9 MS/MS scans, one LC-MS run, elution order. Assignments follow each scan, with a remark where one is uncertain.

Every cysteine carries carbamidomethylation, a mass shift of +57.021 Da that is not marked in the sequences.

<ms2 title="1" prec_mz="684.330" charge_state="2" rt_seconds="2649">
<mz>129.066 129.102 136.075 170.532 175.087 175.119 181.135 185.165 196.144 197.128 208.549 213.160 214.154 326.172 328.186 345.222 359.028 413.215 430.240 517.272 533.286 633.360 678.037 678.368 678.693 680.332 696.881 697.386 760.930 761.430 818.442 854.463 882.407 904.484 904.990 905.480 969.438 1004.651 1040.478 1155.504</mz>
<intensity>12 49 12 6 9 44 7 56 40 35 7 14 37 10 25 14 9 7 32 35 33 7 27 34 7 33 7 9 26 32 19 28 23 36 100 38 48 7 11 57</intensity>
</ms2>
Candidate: VLDASW(+15.99)YSPGTR (90%)
Modifications: oxidation on W6
Backbone bonds with an ion: 8 of 11
Residues the ladder does not order: V1-L2, P9-T11
Peak assignments:
| m/z | ion |
|---|---|
| 1155.504 | y10 |
| 185.165 | a2 |
| 969.438 | y8 |
| 175.119 | y1 |
| 517.272 | y5 |
| 680.332 | y6 |
| 430.240 | y4 |
| 328.186 | b3 |
| 882.407 | y7 |
| 213.160 | b2 |
| 136.075 | imm Y |
| 1040.478 | y9 |
| 413.215 | y4-NH3 |

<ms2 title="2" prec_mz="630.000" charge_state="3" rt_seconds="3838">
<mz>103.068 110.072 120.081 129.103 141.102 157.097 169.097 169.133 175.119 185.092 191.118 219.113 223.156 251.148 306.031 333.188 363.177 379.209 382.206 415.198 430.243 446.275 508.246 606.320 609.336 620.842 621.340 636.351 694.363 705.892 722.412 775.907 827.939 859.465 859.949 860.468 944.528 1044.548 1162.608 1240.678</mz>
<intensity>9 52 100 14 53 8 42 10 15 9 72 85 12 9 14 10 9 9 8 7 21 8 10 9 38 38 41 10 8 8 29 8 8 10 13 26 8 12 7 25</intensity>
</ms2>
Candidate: APPAVM(+15.99)AAVDQALKEFGR with an M+1 precursor (90%)
Modifications: oxidation on M6
Backbone bonds with an ion: 7 of 17
Residues the ladder does not order: A1-P2, P3-A4, V5-A8, V9-L13, F16-G17
Peak assignments:
| m/z | ion |
|---|---|
| 120.081 | imm F |
| 141.102 | a2 |
| 169.097 | b2 |
| 175.119 | y1 |
| 859.949 | y16 2+ |
| 508.246 | y4 |
| 636.351 | y5 |
| 379.209 | y3 |
| 775.907 | y14 2+ |
| 415.198 | PAVM(+15.99) internal |
| 1162.608 | y10 |

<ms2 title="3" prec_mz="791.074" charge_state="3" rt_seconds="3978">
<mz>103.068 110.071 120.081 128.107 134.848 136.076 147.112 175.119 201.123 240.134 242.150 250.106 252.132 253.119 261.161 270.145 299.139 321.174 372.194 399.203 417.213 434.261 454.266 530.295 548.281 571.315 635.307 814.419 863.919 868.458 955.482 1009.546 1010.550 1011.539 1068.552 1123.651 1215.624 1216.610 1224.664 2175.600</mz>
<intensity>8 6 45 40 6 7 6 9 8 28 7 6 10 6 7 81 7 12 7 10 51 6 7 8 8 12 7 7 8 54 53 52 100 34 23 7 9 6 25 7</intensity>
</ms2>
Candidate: (+42.01)-INFLVNNGGGQFLSPAEHISSK (80%); else none of these (20%)
Peak assignments:
| m/z | ion |
|---|---|
| 270.145 | b2 |
| 868.458 | y8 |
| 955.482 | y9 |
| 417.213 | b3 |
| 120.081 | imm F |
| 128.107 | a1 |
| 1068.552 | y10 |
| 571.315 | y5 |
| 321.174 | y3 |
| 399.203 | b3-H2O |
| 252.132 | b2-H2O |
| 1215.624 | y11 |
| 548.281 | PAEHI internal |
| 201.123 | LS internal |
| 530.295 | b4 |
| 242.150 | a2 |
| 261.161 | FL internal |
| 147.112 | y1 |
| 110.071 | imm H |
| 434.261 | y4 |
| 253.119 | b2-NH3 |

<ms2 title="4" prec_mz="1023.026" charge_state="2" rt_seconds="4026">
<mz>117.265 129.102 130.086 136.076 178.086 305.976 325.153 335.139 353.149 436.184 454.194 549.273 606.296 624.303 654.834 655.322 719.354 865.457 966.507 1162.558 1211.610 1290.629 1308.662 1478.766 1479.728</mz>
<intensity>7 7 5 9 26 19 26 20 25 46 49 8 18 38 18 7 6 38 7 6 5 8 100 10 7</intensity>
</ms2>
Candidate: (+42.01)-YFTLGLPTGSTPLGCYKK (90%)
Modifications: acetylation on the N-terminus
Backbone bonds with an ion: 9 of 17
Residues the ladder does not order: Y1-F2, T8-S10, P12-L13, G14-K18
Peak assignments:
| m/z | ion |
|---|---|
| 1308.662 | y12 |
| 454.194 | b3 |
| 436.184 | b3-H2O |
| 624.303 | b5 |
| 865.457 | y7 |
| 178.086 | a1 |
| 325.153 | a2 |
| 353.149 | b2 |
| 335.139 | b2-H2O |
| 654.834 | y12 2+ |
| 606.296 | b5-H2O |
| 1478.766 | y14 |
| 136.076 | imm Y |
| 549.273 | b4-H2O |
| 129.102 | y1-H2O |
| 966.507 | y8 |
| 655.322 | y5 |
| 719.354 | PLGCYK internal |
| 1211.610 | y11 |
| 130.086 | y1-NH3 |

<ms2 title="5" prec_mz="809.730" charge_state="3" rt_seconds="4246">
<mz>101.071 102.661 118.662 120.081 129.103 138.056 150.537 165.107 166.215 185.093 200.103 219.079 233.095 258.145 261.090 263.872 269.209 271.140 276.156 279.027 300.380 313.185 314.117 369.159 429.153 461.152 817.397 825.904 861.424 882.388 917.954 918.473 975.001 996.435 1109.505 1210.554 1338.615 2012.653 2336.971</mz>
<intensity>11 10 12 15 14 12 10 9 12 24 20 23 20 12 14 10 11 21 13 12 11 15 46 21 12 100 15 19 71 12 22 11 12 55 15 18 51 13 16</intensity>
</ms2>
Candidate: EMAM(+15.99)LIAQALQTINYGRDDEK with an M+1 precursor (99%)
Modifications: oxidation on M4
Backbone bonds with an ion: 10 of 20
Residues the ladder does not order: E1-M2, A3-L5, Q8-L10, Y15-D19, E20-K21
Peak assignments:
| m/z | ion |
|---|---|
| 461.152 | b4-H2O |
| 861.424 | y15 2+ |
| 996.435 | y8 |
| 1338.615 | y11 |
| 314.117 | b3-H2O |
| 219.079 | AM(+15.99) internal |
| 917.954 | y16 2+ |
| 271.140 | AQA internal |
| 233.095 | a2 |
| 200.103 | AQ internal |
| 825.904 | y14 2+ |
| 1210.554 | y10 |
| 313.185 | IAQ internal |
| 817.397 | y14-NH3 2+ |
| 1109.505 | y9 |
| 261.090 | b2 |
| 276.156 | y2 |
| 258.145 | y2-H2O |
| 882.388 | y7 |
| 101.071 | imm Q |

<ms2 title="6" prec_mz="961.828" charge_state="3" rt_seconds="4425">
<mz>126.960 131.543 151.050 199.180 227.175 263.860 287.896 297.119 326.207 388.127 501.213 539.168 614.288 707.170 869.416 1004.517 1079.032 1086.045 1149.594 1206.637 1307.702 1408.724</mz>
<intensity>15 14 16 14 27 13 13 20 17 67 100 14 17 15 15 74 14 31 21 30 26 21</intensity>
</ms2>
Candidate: (+42.01)-GCQLLVYPGAFNLTTGPAHWELLQR (40%); else none of these (60%)
Peak assignments:
| m/z | ion |
|---|---|
| 501.213 | b4 |
| 1004.517 | y18 2+ |
| 388.127 | b3 |
| 1086.045 | y19 2+ |
| 1206.637 | y10 |
| 227.175 | LL internal |
| 1307.702 | y11 |
| 1408.724 | y12 |
| 1149.594 | y9 |
| 614.288 | b5 |
| 199.180 | LL-CO internal |

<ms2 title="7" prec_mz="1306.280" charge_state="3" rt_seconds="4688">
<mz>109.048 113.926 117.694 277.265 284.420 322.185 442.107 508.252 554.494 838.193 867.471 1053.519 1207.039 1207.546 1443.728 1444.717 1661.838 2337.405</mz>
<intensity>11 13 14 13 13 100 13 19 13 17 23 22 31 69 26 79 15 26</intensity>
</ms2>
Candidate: GGNASNSCTVLSLLGAPCAFMGSM(+15.99)APGHVADFLVADFR with an M+3 precursor (25%); else GGNASNSCTVLSLLGAPCAFM(+15.99)GSMAPGHVADFLVADFR with an M+3 precursor (25%); else none of these (50%)
Too few site-determining ions to place the modification firmly.
Peak assignments under the best match:
| m/z | ion |
|---|---|
| 322.185 | y2 |
| 1443.728 | y13 |
| 867.471 | y7 |
| 1053.519 | y9 |
| 508.252 | y4 |
| 1661.838 | y15 |

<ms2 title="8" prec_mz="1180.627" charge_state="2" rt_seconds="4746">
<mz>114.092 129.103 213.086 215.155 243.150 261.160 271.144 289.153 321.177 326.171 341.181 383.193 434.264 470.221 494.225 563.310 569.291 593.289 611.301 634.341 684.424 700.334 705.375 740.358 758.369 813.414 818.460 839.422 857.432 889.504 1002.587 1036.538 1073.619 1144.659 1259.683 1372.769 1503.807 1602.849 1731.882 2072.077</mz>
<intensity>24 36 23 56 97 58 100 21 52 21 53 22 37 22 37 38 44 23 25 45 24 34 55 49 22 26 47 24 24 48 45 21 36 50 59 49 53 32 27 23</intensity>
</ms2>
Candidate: (+42.01)-VFPDKEVMLDAALALAAEISSK (90%)
Modifications: acetylation on the N-terminus
Backbone bonds with an ion: 15 of 21
Residues the ladder does not order: V1-F2, P3-E6, S20-K22
Peak assignments:
| m/z | ion |
|---|---|
| 271.144 | b2-H2O |
| 1259.683 | y13 |
| 261.160 | a2 |
| 705.375 | y7 |
| 1503.807 | y15 |
| 341.181 | PDK internal |
| 321.177 | y3 |
| 1144.659 | y12 |
| 740.358 | b6-H2O |
| 1372.769 | y14 |
| 889.504 | y9 |
| 818.460 | y8 |
| 1002.587 | y10 |
| 634.341 | y6 |
| 569.291 | PDKEV internal |
| 563.310 | y5 |
| 434.264 | y4 |
| 1073.619 | y11 |
| 129.103 | y1-H2O |
| 700.334 | PDKEVM internal |
| 1602.849 | y16 |
| 839.422 | b7-H2O |
| 114.092 | a1 |
| 857.432 | b7 |
| 213.086 | PD internal |
| 2072.077 | y20 |
| 758.369 | b6 |
| 470.221 | PDKE internal |
| 289.153 | b2 |
| 1036.538 | y20 2+ |

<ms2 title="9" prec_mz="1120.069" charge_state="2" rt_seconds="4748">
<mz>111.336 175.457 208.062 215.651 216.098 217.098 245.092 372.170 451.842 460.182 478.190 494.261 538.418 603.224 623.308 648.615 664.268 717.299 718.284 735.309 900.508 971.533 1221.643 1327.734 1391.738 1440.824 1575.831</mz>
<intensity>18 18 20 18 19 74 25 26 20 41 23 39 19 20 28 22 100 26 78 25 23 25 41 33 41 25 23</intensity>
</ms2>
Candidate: (+42.01)-GYTNWAIGLSVADLIESM(+15.99)LK (35%); else none of these (65%)
Peak assignments:
| m/z | ion |
|---|---|
| 664.268 | b5 |
| 718.284 | b6-NH3 |
| 1391.738 | y13 |
| 1221.643 | y11 |
| 460.182 | b4-H2O |
| 494.261 | y4 |
| 1327.734 | y13-CH4SO |
| 623.308 | y5 |
| 717.299 | b6-H2O |
| 735.309 | b6 |
| 245.092 | b2-H2O |
| 971.533 | y9-CH4SO |
| 1440.824 | y14-CH4SO |
| 478.190 | b4 |
| 216.098 | TN internal |

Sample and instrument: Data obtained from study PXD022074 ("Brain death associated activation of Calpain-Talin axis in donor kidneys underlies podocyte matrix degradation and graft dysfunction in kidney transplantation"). The sample derives from Homo sapiens. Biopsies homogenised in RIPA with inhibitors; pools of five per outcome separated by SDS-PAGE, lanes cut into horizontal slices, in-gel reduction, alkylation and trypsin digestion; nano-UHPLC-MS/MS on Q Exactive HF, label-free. Sample conditions: run type: fraction series; material: kidney cortex biopsy, pooled; fraction: gel slice 17. Protease used: trypsin. Spectrometer: Q Exactive HF.